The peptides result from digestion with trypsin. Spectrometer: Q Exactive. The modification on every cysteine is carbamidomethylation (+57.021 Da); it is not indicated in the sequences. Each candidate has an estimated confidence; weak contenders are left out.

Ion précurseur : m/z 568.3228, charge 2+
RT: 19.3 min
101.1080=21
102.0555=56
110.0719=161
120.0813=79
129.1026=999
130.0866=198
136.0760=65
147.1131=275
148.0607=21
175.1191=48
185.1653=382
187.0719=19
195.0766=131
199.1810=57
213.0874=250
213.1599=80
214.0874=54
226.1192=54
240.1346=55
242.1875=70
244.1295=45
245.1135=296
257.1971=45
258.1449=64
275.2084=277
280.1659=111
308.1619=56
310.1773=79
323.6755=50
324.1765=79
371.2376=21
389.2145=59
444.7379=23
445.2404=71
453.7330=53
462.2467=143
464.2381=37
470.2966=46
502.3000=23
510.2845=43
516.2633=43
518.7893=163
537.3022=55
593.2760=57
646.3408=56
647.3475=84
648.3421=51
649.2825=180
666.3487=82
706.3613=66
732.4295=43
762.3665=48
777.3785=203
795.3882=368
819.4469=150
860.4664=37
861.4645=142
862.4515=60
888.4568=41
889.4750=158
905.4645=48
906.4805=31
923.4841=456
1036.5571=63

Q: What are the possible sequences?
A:
  VLKEEFDKK [0.99]

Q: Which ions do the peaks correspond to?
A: 101.1080 Imm-K | 102.0555 Imm-E | 120.0813 Imm-F | 129.1026 y1-H2O | 130.0866 y1-NH3 | 147.1131 y1 | 185.1653 a2 | 213.1599 b2 | 240.1346 int(KE-H2O) | 242.1875 int(LK) | 244.1295 int(DK) | 257.1971 y2-H2O | 258.1449 int(KE) | 275.2084 y2 | 453.7330 y7-NH3++ | 462.2467 y7++ | 470.2966 b4 | 518.7893 y8++ | 537.3022 y4 | 648.3421 y5-H2O | 666.3487 y5 | 777.3785 y6-H2O | 795.3882 y6 | 905.4645 y7-H2O | 923.4841 y7 | 1036.5571 y8

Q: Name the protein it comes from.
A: Sporulation delaying protein family toxin (PV946_17855, A0AAP4DKI2), residues 121 to 129; it is shared, with other genes numbering 1.

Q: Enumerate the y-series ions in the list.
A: y1, y2, y4, y5, y6, y7 and y8.

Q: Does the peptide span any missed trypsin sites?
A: Cleavage was missed after K3 and K8, for a total of 2.

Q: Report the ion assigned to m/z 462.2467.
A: The annotation at m/z 462.2467 is y7++, which stands for the last 7 residues (KEEFDKK), charge 2+.